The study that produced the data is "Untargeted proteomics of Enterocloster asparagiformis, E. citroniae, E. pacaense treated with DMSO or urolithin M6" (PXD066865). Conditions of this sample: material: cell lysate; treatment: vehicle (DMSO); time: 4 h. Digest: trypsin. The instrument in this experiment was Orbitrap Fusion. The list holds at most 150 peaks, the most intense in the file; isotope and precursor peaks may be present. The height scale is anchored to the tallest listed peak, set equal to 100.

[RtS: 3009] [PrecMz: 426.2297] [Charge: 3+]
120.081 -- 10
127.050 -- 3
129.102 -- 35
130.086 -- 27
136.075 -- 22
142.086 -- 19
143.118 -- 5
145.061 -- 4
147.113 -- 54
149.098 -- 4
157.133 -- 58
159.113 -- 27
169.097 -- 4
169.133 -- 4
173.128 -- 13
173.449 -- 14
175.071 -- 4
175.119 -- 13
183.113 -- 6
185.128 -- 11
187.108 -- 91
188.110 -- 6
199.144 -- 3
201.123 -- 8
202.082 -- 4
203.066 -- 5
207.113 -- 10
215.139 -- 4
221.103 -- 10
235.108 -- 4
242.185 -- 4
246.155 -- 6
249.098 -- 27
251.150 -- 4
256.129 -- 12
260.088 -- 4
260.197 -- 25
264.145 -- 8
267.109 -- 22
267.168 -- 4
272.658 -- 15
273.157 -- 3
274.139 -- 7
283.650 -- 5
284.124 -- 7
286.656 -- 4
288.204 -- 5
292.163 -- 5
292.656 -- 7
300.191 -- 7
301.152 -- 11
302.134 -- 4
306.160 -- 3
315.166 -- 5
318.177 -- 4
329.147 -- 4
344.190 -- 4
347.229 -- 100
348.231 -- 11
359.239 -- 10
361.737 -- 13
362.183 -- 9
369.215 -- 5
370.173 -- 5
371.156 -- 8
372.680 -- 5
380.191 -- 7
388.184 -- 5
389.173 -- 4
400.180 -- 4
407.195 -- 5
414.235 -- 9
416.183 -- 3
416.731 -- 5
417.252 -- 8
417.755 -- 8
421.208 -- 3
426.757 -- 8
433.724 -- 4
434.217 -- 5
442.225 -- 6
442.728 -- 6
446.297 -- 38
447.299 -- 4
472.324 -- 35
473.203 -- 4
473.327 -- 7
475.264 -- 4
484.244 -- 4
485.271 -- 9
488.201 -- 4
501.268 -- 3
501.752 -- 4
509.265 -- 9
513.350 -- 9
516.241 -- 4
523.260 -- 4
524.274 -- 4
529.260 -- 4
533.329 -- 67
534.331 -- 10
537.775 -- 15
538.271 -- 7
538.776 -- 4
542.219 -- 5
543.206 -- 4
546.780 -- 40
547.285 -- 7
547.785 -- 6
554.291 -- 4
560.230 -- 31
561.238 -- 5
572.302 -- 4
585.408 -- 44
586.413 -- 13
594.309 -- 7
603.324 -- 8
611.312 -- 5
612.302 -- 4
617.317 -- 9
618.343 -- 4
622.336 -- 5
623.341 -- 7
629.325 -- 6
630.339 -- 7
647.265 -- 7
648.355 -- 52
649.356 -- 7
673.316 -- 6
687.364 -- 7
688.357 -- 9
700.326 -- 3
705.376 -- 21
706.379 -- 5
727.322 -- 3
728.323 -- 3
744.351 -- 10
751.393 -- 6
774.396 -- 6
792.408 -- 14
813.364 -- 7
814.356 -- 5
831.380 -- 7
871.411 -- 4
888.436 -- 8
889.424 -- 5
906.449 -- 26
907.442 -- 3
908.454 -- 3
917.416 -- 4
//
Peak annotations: 147.113: y1, 260.197: y2, 347.229: y3, 446.297: y4, 533.329: y5, 267.168: y5 2+, 648.355: y6, 705.376: y7, 792.408: y8, 906.449: y9, 546.780: y10 2+, 603.324: y11 2+, 185.128: b2, 485.271: b4, 572.302: b5, 286.656: b5 2+, 629.325: b6, 315.166: b6 2+, 744.351: b7, 372.680: b7 2+, 831.380: b8, 129.102: y1-H2O, 130.086: y1-NH3, 242.185: y2-H2O, 215.139: y4-NH3 2+, 630.339: y6-H2O, 687.364: y7-H2O, 688.357: y7-NH3, 344.190: y7-H2O 2+, 774.396: y8-H2O, 888.436: y9-H2O, 889.424: y9-NH3, 537.775: y10-H2O 2+, 554.291: b5-H2O, 611.312: b6-H2O, 612.302: b6-NH3, 306.160: b6-H2O 2+, 727.322: b7-NH3, 814.356: b8-NH3, 157.133: a2, 127.050: internal SG-H2O, 145.061: internal SG, 159.113: internal SV-CO, 169.097: internal SV-H2O, 173.128: internal SL-CO, 175.071: internal DS-CO, 183.113: internal SL-H2O, 187.108: internal SV, 201.123: internal SL, 202.082: internal NS, 203.066: internal DS, 256.129: internal SVS-H2O, 260.088: internal SGD, 273.157: internal K[Carboxymethyl]N-CO, 274.139: internal SVS, 284.124: internal DSV-H2O, 300.191: internal LK[Carboxymethyl], 301.152: internal K[Carboxymethyl]N, 302.134: internal DSV, 370.173: internal K[Carboxymethyl]NS-H2O, 388.184: internal K[Carboxymethyl]NS, 414.235: internal LK[Carboxymethyl]N, 501.268: internal LK[Carboxymethyl]NS, 188.110: internal SV 13C, 348.231: y3 13C, 447.299: y4 13C, 534.331: y5 13C, 547.285: y10 2+ 13C, 547.785: y10 2+ 13C2, 649.356: y6 13C, 706.379: y7 13C
ID: ALK[Carboxymethyl]NSGDSVSLK
Est. probability: 0.75
Observed mass: 1275.667 Da